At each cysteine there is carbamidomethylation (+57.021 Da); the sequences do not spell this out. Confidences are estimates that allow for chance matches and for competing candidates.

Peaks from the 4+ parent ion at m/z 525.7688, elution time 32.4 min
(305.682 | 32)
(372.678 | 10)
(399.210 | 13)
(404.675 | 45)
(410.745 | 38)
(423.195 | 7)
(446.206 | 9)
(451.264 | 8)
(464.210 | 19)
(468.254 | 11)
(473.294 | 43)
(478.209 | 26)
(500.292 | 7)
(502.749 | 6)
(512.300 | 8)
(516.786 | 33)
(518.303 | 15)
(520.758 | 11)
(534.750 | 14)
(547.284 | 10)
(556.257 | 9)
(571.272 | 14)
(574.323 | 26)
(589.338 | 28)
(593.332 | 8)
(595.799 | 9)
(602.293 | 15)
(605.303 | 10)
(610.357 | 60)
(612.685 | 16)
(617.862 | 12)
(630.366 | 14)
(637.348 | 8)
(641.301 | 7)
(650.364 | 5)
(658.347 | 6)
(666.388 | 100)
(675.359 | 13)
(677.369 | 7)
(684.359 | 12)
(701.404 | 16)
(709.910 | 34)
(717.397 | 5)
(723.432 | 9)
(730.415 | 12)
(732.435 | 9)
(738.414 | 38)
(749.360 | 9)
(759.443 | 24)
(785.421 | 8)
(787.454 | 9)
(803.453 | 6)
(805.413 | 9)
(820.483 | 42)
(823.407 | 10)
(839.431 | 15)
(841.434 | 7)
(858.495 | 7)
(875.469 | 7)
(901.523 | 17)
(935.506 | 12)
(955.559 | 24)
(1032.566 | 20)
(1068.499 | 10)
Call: M[Oxidation]HTLGHDFIPDPIHAGGLR (90%)
Modifications: oxidation on M1
Molecular formula: C93H142N28O26S
Monoisotopic mass: 2099.0371 Da
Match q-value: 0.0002
Neutral mass: 2099.046 Da
Residues whose order the peaks leave open: M1-G5, H6-D7, I13-R19
Peak assignments:
  723.43 y7
  820.48 y8
  410.75 y8(2+)
  935.51 y9
  468.25 y9(2+)
  1032.57 y10
  516.79 y10(2+)
  556.26 b5
  404.68 b7(2+)
  478.21 b8(2+)
  1068.50 b9
  534.75 b9(2+)
  803.45 y8-17

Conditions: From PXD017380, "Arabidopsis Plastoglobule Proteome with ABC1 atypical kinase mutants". The sample is from Arabidopsis thaliana. Enzyme used for proteolysis: trypsin. Instrument used: Q Exactive.